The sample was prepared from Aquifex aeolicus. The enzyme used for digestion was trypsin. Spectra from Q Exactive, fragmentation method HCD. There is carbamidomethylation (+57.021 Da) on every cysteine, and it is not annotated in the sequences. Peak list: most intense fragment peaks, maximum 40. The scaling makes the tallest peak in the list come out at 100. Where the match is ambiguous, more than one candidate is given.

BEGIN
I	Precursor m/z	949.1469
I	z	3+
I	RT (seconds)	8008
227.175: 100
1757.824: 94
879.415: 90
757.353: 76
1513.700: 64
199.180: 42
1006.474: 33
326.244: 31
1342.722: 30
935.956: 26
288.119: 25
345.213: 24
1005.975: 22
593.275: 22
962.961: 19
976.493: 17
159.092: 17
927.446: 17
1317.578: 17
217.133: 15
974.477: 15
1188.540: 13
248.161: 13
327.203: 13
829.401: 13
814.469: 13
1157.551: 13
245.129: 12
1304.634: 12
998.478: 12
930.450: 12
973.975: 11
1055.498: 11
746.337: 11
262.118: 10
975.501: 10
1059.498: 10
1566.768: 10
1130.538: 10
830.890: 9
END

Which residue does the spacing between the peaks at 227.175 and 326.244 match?
The residue mass of valine (V) is 99.068, which matches the gap of 99.069.

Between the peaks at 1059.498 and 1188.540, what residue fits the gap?
The gap comes to 129.042. The residue that fits is glutamate (E), residue mass 129.043.

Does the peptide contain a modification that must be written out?
None.

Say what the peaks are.
248.161 y2
593.275 y5
829.401 y7
930.450 y8
1059.498 y9
1188.540 y10
1317.578 y11
1513.700 y13
757.353 y13++
830.890 y14++
1757.824 y15
879.415 y15++
935.956 y16++
227.175 b2
326.244 b3
927.446 y16-NH3++
962.961 y17-NH3++
199.180 a2
217.133 internal-PF-CO
245.129 internal-PF
262.118 internal-FN
288.119 internal-SEA

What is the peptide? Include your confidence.
ILVFNTSEALPFPVEEETHVSEETK - very high

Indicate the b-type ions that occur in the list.
b2 and b3.

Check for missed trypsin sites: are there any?
No site was missed.

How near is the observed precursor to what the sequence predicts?
The error is +4.2 ppm, given a calculated m/z of 949.1429.